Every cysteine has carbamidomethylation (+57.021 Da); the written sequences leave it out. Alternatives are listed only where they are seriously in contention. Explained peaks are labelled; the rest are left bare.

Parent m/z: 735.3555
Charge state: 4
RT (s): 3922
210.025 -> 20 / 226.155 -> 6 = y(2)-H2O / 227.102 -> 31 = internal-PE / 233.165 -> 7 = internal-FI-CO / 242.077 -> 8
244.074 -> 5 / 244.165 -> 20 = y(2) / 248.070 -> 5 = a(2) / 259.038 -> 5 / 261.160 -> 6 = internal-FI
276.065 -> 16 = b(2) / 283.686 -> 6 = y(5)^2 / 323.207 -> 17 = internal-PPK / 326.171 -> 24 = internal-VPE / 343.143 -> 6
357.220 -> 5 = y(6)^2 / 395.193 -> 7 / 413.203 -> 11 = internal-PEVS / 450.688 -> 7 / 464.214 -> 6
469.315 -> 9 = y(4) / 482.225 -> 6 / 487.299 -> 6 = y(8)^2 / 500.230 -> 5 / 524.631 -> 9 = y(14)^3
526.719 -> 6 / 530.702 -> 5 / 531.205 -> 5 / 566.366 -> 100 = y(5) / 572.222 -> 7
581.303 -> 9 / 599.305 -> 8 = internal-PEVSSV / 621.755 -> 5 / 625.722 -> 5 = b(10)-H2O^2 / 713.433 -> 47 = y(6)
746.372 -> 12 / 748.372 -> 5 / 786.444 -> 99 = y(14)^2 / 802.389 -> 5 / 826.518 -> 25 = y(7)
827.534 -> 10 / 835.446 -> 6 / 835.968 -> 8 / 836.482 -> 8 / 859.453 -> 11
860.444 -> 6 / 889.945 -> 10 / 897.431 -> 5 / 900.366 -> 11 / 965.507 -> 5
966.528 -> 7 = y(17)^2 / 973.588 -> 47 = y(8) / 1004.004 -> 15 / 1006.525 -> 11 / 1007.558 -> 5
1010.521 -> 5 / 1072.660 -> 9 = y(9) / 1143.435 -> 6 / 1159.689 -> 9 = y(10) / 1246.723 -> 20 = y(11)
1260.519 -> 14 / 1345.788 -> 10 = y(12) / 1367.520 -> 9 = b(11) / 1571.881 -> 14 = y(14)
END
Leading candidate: DCGCKP[+15.9949]CICTVPEVSSVFIFPPKPK
Match confidence: 0.70

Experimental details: Origin (species): Homo sapiens. The enzyme used for digestion was trypsin. Instrument: Q Exactive, HCD.